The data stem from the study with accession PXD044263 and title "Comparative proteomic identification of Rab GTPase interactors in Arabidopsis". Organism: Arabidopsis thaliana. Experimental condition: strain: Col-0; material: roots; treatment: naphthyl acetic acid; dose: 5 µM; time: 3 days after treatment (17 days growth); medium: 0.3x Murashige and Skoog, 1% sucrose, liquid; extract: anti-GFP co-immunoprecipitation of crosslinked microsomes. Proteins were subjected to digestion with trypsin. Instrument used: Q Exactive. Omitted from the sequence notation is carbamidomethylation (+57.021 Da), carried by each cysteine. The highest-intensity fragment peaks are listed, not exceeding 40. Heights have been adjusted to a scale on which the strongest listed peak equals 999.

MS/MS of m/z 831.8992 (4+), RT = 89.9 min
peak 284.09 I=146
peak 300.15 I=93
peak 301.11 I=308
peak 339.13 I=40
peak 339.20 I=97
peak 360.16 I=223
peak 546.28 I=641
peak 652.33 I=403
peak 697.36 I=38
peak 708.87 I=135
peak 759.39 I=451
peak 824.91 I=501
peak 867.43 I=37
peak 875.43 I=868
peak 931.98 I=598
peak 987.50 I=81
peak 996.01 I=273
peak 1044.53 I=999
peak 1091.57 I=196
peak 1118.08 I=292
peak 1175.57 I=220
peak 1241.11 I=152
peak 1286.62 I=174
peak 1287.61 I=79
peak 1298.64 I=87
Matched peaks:
y9	1091.57
y9²⁺	546.28
y11²⁺	652.33
y12²⁺	708.87
y13²⁺	759.39
y14²⁺	824.91
y15²⁺	875.43
y16²⁺	931.98
y17²⁺	996.01
y18²⁺	1044.53
y20²⁺	1175.57
y21²⁺	1241.11
b3	301.11
y11-NH3	1286.62
y17-NH3²⁺	987.50
b3-NH3	284.09
int. AEV	300.15
int. PQL	339.20
int. LMD	360.16
Peptide: GNEMAEVLMDFPQLTMTLPDGREESVMKR
Assignment confidence: fairly confident
PTMs: none
Formula: C140H230N38O47S4
Calculated mass: 3323.5658 Da
Precursor mass error: +0.6 ppm
Backbone bonds with an ion: 12 of 28
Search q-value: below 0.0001
Neutral mass: 3323.568 Da